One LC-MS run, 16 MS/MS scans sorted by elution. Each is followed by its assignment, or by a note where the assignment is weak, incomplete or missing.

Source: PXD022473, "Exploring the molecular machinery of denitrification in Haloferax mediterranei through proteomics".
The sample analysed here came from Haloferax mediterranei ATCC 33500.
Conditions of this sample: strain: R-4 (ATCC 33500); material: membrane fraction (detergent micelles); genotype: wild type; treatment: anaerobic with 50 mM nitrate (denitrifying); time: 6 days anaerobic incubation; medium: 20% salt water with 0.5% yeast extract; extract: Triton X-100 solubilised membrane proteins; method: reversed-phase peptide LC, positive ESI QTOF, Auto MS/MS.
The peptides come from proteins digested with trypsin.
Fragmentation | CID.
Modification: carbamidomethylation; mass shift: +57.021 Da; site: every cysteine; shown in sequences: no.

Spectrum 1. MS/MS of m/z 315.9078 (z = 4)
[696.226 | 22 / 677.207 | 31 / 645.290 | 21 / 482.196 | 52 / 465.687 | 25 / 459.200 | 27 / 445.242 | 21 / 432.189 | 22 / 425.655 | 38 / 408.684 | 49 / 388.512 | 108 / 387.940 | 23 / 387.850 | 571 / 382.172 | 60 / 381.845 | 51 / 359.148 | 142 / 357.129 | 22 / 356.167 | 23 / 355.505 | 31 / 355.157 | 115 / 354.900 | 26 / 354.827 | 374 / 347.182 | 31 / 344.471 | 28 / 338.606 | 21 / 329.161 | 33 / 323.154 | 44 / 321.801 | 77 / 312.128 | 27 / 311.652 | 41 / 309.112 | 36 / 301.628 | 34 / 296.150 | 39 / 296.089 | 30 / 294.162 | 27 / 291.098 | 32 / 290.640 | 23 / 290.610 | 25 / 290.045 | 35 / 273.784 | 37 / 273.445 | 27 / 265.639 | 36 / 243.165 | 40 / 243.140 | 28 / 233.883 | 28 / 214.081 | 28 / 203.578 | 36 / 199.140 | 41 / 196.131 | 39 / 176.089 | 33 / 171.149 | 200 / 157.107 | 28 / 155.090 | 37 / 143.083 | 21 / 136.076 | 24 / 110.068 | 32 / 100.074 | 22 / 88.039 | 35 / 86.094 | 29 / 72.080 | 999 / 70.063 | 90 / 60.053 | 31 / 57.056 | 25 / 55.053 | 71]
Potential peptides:
1) VVVIHDDVNGR, carrying a calcium ion in place of two protons (+37.947 Da) at an undetermined site	high
Labelled peaks:
| m/z | ion |
|---|---|
| 72.080 | immonium V |
| 86.094 | immonium L/I |
| 88.039 | immonium D |
| 110.068 | immonium H |
| 157.107 | y1-H2O |
| 171.149 | a2 |
| 199.140 | b2 |
| 311.652 | precursor-NH3^4+ |
| 321.801 | y8^3+ |
| 329.161 | y3-NH3 |
| 354.827 | y9^3+ |
| 357.129 | y6^2+ |
| 387.850 | y10^3+ |
| 408.684 | b7^2+ |
| 425.655 | y7^2+ |
| 482.196 | y8^2+ |
| 696.226 | y6-NH3 |

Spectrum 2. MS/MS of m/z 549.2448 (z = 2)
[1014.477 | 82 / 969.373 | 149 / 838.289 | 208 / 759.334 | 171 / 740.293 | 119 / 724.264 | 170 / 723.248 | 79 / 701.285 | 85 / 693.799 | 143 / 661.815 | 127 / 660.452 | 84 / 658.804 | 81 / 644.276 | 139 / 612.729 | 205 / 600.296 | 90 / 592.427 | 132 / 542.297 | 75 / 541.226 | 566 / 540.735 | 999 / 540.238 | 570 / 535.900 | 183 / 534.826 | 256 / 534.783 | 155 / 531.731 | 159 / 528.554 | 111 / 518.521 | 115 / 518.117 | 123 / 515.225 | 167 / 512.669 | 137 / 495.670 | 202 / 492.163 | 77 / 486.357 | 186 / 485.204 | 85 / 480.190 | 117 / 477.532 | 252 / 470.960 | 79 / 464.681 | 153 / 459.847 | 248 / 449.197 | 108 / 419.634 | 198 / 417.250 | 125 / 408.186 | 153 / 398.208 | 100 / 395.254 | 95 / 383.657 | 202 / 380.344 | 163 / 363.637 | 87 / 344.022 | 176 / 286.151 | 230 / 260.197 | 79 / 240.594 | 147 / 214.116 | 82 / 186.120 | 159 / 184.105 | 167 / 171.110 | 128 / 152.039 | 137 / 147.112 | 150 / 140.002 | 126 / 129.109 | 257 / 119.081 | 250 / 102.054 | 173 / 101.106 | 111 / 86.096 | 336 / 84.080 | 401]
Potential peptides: unidentified

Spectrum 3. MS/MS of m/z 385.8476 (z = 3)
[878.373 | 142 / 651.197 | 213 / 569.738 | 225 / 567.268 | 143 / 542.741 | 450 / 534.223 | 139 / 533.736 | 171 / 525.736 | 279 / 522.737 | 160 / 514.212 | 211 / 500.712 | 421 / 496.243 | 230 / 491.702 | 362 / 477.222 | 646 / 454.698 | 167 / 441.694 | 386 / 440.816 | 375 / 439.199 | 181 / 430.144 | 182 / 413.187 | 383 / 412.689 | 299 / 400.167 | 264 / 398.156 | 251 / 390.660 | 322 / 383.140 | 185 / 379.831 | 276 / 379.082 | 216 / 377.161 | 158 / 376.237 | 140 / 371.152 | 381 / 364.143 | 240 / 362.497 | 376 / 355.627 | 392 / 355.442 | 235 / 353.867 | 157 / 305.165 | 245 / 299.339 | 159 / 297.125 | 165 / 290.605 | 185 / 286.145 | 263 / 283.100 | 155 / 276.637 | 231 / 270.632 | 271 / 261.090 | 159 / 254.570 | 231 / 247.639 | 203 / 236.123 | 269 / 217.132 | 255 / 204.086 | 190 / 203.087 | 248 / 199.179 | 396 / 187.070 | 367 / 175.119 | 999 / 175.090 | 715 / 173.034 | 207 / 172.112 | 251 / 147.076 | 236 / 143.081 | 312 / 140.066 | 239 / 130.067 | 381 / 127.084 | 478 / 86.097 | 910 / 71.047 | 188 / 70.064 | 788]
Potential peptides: unidentified

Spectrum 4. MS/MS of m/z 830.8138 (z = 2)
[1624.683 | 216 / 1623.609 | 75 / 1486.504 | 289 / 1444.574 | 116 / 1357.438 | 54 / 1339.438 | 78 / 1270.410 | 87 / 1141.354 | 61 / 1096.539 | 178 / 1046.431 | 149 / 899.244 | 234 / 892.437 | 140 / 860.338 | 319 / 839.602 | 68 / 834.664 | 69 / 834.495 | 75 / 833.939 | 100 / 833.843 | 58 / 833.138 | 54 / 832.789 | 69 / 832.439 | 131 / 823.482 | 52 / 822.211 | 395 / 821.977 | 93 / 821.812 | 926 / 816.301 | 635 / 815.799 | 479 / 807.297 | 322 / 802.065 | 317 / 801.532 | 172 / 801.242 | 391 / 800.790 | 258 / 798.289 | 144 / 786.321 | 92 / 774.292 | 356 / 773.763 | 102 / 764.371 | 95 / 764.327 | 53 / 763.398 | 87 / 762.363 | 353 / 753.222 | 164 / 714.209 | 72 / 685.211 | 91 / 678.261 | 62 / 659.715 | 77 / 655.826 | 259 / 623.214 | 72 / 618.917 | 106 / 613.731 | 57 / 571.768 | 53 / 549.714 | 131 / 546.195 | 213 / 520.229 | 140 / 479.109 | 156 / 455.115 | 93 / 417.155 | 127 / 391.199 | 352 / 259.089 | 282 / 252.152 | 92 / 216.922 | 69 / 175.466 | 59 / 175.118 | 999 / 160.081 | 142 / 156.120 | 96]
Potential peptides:
1) SEAEEEADELESER plus a calcium ion in place of two protons (+37.947 Da), site not determined	high
Labelled peaks:
| m/z | ion |
|---|---|
| 175.118 | y1 |
| 417.155 | b4 |
| 520.229 | y4 |
| 546.195 | b5 |
| 762.363 | y6 |
| 860.338 | y7-NH3 |
| 899.244 | b8 |
| 1141.354 | b10 |
| 1270.410 | b11 |
| 1339.438 | b12-H2O |
| 1357.438 | b12 |
| 1486.504 | b13 |

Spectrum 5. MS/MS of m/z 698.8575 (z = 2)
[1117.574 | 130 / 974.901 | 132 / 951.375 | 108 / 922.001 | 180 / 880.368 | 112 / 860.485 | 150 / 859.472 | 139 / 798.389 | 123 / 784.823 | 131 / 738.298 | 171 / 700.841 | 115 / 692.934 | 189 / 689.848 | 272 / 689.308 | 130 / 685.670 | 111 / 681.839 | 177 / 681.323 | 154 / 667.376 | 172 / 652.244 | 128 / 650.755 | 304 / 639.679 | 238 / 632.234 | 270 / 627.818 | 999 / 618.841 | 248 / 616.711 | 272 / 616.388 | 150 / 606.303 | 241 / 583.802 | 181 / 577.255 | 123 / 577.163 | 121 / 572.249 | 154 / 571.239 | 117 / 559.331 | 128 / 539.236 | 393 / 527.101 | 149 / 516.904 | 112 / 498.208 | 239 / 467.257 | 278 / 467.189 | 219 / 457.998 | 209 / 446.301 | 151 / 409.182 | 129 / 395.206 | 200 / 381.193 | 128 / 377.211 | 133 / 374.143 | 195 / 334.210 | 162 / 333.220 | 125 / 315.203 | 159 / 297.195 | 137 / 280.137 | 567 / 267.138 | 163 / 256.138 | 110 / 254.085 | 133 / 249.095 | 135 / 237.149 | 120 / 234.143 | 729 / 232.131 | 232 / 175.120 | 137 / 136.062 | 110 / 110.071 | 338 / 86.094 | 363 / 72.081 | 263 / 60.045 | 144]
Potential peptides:
1) AAHEEGADVAIVSK	very high
Labelled peaks:
| m/z | ion |
|---|---|
| 60.045 | immonium S |
| 72.081 | immonium V |
| 86.094 | immonium L/I |
| 110.071 | immonium H |
| 234.143 | y2 |
| 280.137 | b3 |
| 315.203 | y3-H2O |
| 409.182 | b4 |
| 446.301 | y4 |
| 467.189 | int AHEE |
| 616.388 | y6 |
| 627.818 | y12^2+ |
| 689.848 | precursor-H2O^2+ |
| 859.472 | y9 |
| 880.368 | b9 |
| 1117.574 | y11 |

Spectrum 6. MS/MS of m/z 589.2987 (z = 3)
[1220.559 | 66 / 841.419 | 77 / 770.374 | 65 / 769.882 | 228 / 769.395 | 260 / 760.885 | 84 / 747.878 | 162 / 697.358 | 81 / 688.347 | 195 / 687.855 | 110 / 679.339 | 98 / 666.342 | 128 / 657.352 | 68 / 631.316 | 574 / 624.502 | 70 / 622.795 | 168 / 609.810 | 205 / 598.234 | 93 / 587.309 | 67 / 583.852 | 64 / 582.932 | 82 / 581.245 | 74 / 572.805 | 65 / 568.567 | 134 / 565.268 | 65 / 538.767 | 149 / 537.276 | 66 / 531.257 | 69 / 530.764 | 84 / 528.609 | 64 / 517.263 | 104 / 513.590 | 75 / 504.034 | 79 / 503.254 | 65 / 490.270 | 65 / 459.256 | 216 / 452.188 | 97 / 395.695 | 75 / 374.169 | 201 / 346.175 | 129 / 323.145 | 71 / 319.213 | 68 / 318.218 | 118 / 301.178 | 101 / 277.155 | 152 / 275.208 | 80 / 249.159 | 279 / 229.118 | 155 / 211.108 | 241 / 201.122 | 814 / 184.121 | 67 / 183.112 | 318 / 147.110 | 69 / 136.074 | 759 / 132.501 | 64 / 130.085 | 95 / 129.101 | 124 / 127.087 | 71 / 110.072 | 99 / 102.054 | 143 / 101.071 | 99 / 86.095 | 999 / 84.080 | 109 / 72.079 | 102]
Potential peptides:
1) EVYIGQHELYTDK[Carbamyl]K	very low
Labelled peaks:
| m/z | ion |
|---|---|
| 72.079 | immonium V |
| 84.080 | immonium K-NH3 |
| 86.095 | immonium L/I |
| 101.071 | immonium Q |
| 102.054 | a1 |
| 110.072 | immonium H |
| 130.085 | y1-NH3 |
| 136.074 | immonium Y |
| 201.122 | a2 |
| 211.108 | b2-H2O |
| 229.118 | b2 |
| 277.155 | int YI |
| 318.218 | y2 |
| 374.169 | b3-H2O |
| 452.188 | int GQHE |
| 517.263 | y4-NH3 |
| 538.767 | y8^2+ |
| 622.795 | y10-NH3^2+ |
| 631.316 | y10^2+ |
| 679.339 | y5-H2O |
| 687.855 | y11^2+ |
| 697.358 | y5 |
| 760.885 | y12-NH3^2+ |
| 769.395 | y12^2+ |

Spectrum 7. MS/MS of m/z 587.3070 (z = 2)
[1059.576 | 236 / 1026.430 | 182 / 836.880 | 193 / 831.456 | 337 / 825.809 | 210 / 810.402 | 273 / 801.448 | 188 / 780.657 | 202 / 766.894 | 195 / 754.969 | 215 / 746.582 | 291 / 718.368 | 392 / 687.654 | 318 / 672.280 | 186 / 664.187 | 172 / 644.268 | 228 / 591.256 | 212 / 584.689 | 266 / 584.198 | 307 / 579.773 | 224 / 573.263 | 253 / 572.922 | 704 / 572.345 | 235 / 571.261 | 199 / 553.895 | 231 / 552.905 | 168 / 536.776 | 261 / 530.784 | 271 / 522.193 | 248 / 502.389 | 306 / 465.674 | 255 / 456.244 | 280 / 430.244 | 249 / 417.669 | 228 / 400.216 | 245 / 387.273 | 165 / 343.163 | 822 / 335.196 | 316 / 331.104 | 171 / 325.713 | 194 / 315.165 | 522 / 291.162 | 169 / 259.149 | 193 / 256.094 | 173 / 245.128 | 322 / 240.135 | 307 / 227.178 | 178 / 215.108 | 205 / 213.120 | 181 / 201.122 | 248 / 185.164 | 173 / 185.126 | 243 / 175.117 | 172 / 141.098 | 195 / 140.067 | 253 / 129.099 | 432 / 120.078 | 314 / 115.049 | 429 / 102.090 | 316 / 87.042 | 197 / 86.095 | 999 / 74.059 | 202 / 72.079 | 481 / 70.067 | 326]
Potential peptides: no confident match

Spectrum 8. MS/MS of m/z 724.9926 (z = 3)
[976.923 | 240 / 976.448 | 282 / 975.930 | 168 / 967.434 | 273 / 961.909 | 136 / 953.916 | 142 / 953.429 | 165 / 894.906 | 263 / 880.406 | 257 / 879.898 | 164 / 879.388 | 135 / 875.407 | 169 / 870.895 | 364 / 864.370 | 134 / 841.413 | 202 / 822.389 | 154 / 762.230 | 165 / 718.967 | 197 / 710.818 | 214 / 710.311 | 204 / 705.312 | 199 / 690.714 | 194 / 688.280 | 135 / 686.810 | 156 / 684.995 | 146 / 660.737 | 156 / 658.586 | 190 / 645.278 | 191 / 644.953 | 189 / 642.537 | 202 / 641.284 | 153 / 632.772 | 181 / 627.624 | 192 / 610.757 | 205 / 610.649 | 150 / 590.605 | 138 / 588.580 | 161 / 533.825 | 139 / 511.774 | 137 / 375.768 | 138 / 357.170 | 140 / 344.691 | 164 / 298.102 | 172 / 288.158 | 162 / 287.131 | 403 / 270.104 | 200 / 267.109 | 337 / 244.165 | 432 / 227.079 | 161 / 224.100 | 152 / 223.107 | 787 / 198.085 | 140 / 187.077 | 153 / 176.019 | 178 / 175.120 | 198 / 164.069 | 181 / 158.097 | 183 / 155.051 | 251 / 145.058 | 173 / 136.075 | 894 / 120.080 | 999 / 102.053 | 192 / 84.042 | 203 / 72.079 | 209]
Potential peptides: no reliable match

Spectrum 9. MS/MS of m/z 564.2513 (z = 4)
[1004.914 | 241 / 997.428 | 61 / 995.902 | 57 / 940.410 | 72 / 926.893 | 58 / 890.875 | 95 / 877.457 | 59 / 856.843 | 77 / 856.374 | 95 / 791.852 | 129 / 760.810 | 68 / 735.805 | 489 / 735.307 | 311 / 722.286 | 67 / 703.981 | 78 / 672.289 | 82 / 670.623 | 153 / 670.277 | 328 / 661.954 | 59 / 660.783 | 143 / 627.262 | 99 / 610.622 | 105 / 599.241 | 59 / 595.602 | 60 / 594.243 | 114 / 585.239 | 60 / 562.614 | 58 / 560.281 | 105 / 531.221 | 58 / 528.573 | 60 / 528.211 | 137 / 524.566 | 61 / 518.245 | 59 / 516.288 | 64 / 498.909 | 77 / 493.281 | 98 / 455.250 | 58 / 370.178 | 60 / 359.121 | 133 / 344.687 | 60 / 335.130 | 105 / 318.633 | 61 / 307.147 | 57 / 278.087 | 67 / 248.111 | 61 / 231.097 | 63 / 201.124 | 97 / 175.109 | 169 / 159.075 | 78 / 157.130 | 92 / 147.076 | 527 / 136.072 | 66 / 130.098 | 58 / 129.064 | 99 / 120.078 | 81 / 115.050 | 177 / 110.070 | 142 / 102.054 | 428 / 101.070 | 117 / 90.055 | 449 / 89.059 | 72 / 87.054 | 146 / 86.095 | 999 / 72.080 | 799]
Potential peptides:
1) GGDELAELGELDEREEVEVGA, carrying a calcium ion in place of two protons (+37.947 Da) at an undetermined site	high
Labelled peaks:
| m/z | ion |
|---|---|
| 72.080 | immonium V |
| 86.095 | immonium L/I |
| 87.054 | a2 |
| 90.055 | y1 |
| 102.054 | immonium E |
| 115.050 | b2 |
| 129.064 | y2-H2O |
| 147.076 | y2 |
| 359.121 | b4 |
| 528.211 | y9^2+ |
| 672.289 | b7 |
| 735.307 | y13^2+ |
| 735.805 | y13^2+ isotope |
| 791.852 | y14^2+ |
| 856.374 | y15^2+ |
| 890.875 | b16^2+ |
| 940.410 | b17^2+ |
| 995.902 | b18-H2O^2+ |
| 1004.914 | b18^2+ |

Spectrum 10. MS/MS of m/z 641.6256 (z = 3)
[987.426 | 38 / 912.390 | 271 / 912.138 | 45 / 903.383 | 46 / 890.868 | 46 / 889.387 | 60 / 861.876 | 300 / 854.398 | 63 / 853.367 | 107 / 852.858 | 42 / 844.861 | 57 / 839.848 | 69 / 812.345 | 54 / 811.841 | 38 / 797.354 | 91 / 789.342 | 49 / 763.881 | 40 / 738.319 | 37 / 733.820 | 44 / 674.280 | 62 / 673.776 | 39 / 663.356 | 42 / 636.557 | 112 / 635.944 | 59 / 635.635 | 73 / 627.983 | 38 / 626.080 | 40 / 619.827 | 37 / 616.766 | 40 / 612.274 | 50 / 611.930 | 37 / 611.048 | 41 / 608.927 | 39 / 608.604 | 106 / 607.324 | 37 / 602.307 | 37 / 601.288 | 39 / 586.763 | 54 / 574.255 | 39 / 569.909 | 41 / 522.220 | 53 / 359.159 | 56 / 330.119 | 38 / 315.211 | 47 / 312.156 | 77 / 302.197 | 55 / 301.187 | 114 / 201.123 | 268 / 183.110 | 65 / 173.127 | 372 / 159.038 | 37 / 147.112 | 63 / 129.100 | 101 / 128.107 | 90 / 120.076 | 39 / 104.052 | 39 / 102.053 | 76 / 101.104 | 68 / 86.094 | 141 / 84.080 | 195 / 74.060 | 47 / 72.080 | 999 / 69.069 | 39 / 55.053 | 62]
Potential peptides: not identified

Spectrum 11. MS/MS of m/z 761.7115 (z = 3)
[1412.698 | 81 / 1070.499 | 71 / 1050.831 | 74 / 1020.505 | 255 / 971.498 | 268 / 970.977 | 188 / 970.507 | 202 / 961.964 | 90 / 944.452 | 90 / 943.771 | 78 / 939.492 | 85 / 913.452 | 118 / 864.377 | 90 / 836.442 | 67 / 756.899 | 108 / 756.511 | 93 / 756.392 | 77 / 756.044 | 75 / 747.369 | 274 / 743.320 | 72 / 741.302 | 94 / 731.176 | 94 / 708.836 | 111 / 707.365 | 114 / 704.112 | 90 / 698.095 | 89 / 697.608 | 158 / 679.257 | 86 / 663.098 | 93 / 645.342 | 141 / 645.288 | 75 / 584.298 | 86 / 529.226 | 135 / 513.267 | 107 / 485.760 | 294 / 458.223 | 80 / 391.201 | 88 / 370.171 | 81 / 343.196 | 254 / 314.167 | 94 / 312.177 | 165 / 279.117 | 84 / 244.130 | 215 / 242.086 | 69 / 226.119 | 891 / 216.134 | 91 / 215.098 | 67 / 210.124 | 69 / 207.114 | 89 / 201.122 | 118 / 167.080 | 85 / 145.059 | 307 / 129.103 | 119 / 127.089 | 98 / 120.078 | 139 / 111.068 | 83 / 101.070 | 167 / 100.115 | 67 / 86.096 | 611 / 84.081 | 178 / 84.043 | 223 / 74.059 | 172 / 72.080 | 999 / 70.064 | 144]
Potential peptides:
1) [Carbamyl]-TVVDGEQVVDLDPDIGYLHR	low
Labelled peaks:
| m/z | ion |
|---|---|
| 70.064 | immonium P |
| 72.080 | immonium V |
| 74.059 | immonium T |
| 84.043 | immonium E-H2O |
| 86.096 | immonium L/I |
| 101.070 | immonium Q |
| 145.059 | b1 |
| 216.134 | a2 |
| 226.119 | b2-H2O |
| 244.130 | b2 |
| 312.177 | y2 |
| 343.196 | b3 |
| 458.223 | b4 |
| 485.760 | y8^2+ |
| 645.342 | y5 |
| 756.044 | precursor-NH3^3+ |
| 756.392 | y13^2+ |
| 756.899 | y13^2+ isotope |
| 913.452 | y16^2+ |
| 961.964 | y17-H2O^2+ |
| 970.507 | y8 |
| 970.977 | y17^2+ |
| 1020.505 | y18^2+ |
| 1412.698 | y12 |

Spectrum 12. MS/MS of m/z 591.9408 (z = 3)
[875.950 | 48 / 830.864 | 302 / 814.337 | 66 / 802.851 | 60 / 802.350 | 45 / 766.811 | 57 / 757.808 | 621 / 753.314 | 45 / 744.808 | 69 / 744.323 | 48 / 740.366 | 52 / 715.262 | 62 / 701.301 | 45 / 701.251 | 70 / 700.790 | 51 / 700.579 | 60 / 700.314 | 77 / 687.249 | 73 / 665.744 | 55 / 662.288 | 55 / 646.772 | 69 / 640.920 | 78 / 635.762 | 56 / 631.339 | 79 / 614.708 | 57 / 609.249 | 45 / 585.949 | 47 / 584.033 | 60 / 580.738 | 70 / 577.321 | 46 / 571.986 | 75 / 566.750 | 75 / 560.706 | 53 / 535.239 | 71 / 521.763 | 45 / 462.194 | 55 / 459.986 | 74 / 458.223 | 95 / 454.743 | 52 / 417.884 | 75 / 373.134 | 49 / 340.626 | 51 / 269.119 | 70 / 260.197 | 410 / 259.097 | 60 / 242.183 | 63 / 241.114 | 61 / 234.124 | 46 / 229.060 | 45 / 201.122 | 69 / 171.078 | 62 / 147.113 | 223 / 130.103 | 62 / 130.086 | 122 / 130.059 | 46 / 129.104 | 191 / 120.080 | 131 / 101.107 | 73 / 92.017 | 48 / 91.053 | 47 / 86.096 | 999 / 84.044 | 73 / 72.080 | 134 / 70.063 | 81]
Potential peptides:
1) IGVQEDWGAYIEDLK and a calcium ion in place of two protons (+37.947 Da), position not fixed by the fragments	low
Labelled peaks:
| m/z | ion |
|---|---|
| 72.080 | immonium V |
| 84.044 | immonium E-H2O |
| 86.096 | immonium L/I |
| 101.107 | immonium K |
| 129.104 | y1-H2O |
| 130.086 | y1-NH3 |
| 147.113 | y1 |
| 242.183 | a3 |
| 260.197 | y2 |
| 454.743 | y8^2+ |
| 535.239 | y13^3+ |
| 802.350 | y13^2+ |
| 802.851 | y13^2+ isotope |
| 830.864 | y14^2+ |

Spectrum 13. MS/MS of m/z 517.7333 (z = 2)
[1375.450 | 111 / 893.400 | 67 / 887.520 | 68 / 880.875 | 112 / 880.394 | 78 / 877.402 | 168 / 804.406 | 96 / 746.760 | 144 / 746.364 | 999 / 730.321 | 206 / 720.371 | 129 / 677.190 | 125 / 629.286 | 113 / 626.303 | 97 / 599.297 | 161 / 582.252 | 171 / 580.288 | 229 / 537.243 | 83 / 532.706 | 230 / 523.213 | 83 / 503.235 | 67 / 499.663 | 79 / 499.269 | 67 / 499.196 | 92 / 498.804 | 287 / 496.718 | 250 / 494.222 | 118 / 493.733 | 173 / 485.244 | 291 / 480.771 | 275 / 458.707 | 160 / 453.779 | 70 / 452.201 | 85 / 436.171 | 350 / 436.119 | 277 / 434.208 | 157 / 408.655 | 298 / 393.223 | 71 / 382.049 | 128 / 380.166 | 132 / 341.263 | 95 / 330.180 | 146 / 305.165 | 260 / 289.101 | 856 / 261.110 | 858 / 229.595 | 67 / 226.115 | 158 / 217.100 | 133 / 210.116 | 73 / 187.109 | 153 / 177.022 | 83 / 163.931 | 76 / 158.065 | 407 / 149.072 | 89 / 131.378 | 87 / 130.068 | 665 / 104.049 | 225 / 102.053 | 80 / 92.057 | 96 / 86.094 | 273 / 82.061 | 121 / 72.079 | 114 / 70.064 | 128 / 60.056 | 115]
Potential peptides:
1) [Delta:H(2)C(2)]-MMFNYFR	high
Labelled peaks:
| m/z | ion |
|---|---|
| 130.068 | a1 |
| 158.065 | b1 |
| 261.110 | a2 |
| 289.101 | b2 |
| 305.165 | y2-NH3 |
| 436.171 | b3 |
| 485.244 | y3 |
| 599.297 | y4 |
| 746.364 | y5 |
| 877.402 | y6 |

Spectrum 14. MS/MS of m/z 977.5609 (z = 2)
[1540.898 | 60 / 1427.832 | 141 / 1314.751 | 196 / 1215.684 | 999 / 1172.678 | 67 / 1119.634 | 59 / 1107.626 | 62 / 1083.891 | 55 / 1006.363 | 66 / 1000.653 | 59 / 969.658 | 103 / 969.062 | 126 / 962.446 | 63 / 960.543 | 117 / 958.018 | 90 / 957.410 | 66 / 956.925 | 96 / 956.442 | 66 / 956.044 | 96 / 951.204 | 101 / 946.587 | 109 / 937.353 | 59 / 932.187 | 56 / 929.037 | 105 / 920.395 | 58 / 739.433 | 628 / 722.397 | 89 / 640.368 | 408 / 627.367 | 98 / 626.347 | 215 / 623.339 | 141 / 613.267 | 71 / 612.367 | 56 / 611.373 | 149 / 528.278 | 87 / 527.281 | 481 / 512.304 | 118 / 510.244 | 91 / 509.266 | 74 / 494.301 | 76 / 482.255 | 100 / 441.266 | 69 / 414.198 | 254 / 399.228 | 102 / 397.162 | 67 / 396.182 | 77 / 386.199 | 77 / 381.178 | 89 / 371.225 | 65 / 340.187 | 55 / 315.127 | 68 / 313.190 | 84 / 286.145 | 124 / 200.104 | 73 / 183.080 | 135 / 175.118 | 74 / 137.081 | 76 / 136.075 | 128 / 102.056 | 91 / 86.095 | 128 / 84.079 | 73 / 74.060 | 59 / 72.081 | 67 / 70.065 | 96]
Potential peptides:
1) QADVIIVPGTIVSK[Carbamyl]FAPR	high
Labelled peaks:
| m/z | ion |
|---|---|
| 70.065 | immonium P |
| 72.081 | immonium V |
| 74.060 | immonium T |
| 86.095 | immonium L/I |
| 175.118 | y1 |
| 200.104 | b2 |
| 315.127 | b3 |
| 396.182 | b4-H2O |
| 414.198 | b4 |
| 509.266 | b5-H2O |
| 527.281 | b5 |
| 612.367 | a6 |
| 623.339 | b6-NH3 |
| 640.368 | b6 |
| 739.433 | b7 |
| 1215.684 | y11 |
| 1314.751 | y12 |
| 1427.832 | y13 |

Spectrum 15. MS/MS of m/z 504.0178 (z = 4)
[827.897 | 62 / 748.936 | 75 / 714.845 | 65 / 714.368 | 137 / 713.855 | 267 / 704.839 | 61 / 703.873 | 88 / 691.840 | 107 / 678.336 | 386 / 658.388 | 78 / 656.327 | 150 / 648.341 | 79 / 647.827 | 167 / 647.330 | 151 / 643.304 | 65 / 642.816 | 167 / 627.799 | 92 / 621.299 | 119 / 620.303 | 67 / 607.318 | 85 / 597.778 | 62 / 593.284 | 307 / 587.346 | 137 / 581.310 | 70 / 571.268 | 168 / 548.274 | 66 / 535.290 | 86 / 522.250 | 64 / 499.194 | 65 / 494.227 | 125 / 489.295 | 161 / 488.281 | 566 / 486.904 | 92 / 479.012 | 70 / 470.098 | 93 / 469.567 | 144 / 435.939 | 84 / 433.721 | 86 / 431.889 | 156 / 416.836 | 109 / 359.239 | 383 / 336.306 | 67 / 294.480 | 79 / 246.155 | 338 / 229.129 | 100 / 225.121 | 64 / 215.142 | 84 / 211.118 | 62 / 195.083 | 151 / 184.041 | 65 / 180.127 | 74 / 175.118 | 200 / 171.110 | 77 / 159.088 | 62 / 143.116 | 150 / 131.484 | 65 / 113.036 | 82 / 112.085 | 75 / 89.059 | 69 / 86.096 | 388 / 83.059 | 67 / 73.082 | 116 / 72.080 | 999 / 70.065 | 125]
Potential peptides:
1) TPHGTLLGALADVAAVELAR plus a calcium ion in place of two protons (+37.947 Da), site not determined	high
Labelled peaks:
| m/z | ion |
|---|---|
| 70.065 | immonium P |
| 72.080 | immonium V |
| 86.096 | immonium L/I |
| 112.085 | immonium R-NH3 |
| 171.110 | a2 |
| 175.118 | y1 |
| 180.127 | y3^2+ |
| 229.129 | y2-NH3 |
| 246.155 | y2 |
| 359.239 | y3 |
| 488.281 | y4 |
| 494.227 | b5 |
| 587.346 | y5 |
| 593.284 | b12^2+ |
| 607.318 | b6 |
| 642.816 | b13^2+ |
| 647.330 | y13^2+ |
| 647.827 | y13^2+ isotope |
| 658.388 | y6 |
| 678.336 | b14^2+ |
| 703.873 | y14^2+ |
| 704.839 | b15-H2O^2+ |
| 713.855 | b15^2+ |
| 827.897 | b17^2+ |

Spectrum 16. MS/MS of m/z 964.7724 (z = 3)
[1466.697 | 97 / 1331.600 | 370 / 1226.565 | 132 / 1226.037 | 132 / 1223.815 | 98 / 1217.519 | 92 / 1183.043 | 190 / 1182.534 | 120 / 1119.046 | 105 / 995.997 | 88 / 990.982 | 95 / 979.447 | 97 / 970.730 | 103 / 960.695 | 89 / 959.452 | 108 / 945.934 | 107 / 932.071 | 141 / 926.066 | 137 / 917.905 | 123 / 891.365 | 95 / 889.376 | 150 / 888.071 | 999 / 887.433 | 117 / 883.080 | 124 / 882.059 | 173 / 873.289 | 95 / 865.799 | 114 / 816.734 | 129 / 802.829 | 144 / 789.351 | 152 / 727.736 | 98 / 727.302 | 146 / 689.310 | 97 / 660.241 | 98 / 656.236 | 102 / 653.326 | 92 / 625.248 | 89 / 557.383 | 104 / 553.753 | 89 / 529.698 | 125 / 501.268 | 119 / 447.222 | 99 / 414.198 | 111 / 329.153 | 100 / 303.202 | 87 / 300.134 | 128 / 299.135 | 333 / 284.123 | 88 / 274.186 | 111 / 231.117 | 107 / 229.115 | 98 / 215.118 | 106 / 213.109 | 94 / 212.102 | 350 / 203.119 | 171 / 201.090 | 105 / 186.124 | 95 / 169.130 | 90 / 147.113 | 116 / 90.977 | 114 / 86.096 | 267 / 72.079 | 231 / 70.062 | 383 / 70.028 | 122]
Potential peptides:
1) VMPNSPELDLDDLEDLLEDSLPEGAK + a calcium ion in place of two protons (+37.947 Da) (site open)	very low
Labelled peaks:
| m/z | ion |
|---|---|
| 70.062 | immonium P |
| 72.079 | immonium V |
| 86.096 | immonium L/I |
| 147.113 | y1 |
| 203.119 | a2 |
| 213.109 | b2-H2O |
| 231.117 | b2 |
| 284.123 | int PEG |
| 299.135 | int PNS |
| 501.268 | y5 |
| 888.071 | y24^3+ |
| 1182.534 | y21^2+ |
| 1183.043 | y21^2+ isotope |
| 1217.519 | y22-NH3^2+ |
| 1226.037 | y22^2+ |
| 1331.600 | y24^2+ |